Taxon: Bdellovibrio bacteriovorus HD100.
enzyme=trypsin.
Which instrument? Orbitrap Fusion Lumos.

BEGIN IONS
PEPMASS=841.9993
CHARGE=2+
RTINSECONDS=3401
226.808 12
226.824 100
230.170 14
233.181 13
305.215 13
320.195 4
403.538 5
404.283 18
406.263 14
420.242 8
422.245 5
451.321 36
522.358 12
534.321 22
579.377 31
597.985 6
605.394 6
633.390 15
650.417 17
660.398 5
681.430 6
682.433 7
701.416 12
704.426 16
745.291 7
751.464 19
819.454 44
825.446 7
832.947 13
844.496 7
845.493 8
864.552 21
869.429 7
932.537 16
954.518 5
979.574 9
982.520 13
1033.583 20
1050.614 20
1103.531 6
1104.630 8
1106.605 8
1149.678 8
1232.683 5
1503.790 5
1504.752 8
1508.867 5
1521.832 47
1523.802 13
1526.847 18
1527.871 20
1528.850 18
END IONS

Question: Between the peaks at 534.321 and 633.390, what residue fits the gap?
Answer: A difference of 99.069 is observed; it matches valine (V), residue mass 99.068.

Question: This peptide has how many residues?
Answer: Number of residues: 11.

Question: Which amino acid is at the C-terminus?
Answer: Lysine (K).

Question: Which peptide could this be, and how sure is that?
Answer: (tmtpro)-TQVADLTAGAK(tmtpro)
Certainty: 0.99

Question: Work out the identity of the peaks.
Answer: y1 at 451.321; y2 at 522.358; y3 at 579.377; y4 at 650.417; y5 at 751.464; y6 at 864.552; y7 at 979.574; y8 at 1050.614; y9 at 1149.678; b1 at 406.263; b2 at 534.321; b3 at 633.390; b4 at 704.426; b5 at 819.454; b6 at 932.537; b7 at 1033.583; b8 at 1104.630; b10 at 1232.683; a3 at 605.394; tag ion at 305.215
Apparently also in the isolation window: (tmtpro)-TGNYELSYK(tmtpro)/2 at m/z 841.97, with y3 at 701.416; b5 at 869.429; b6 at 982.520; y6 at 1106.605